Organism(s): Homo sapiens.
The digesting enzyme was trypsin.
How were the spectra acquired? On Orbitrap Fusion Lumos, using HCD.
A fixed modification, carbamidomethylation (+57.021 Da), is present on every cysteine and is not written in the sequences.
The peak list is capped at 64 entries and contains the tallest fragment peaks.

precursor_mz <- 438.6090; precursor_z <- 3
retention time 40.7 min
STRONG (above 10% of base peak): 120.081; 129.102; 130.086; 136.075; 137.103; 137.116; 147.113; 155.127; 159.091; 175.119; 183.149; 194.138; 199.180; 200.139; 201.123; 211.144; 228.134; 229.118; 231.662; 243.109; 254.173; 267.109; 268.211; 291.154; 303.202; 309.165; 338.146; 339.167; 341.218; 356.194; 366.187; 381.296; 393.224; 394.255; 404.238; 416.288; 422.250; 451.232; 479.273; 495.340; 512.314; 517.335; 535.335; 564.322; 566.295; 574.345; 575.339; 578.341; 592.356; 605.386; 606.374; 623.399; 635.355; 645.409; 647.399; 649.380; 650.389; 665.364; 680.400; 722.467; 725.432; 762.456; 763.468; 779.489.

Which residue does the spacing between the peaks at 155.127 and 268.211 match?
The residue mass of leucine or isoleucine (L/I) is 113.084, which matches the gap of 113.084.

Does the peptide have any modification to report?
Yes. Modification(s): a heavy SILAC label on K2 and a heavy SILAC label on K12.

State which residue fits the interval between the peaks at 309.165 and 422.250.
The match is leucine or isoleucine (L/I): gap 113.085, residue mass 113.084.

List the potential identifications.
GK(+8)DLIGVQNLLK(+8)
Certainty: 99%
Other candidates: none found

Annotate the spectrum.
y1-H2O 137.116
y1 155.127
b2 194.138
y2 268.211
b3-H2O 291.154
b3 309.165
internal NLL 341.218
internal QNL 356.194
y3 381.296
a4 394.255
b4-H2O 404.238
b4 422.250
y4 495.340
b5 535.335
b6-H2O 574.345
b6 592.356
y5-NH3 606.374
y5 623.399
y6 722.467
y7-NH3 762.456
y7 779.489

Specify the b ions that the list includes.
b2, b3, b4, b5 and b6.

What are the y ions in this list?
y1, y2, y3, y4, y5, y6 and y7.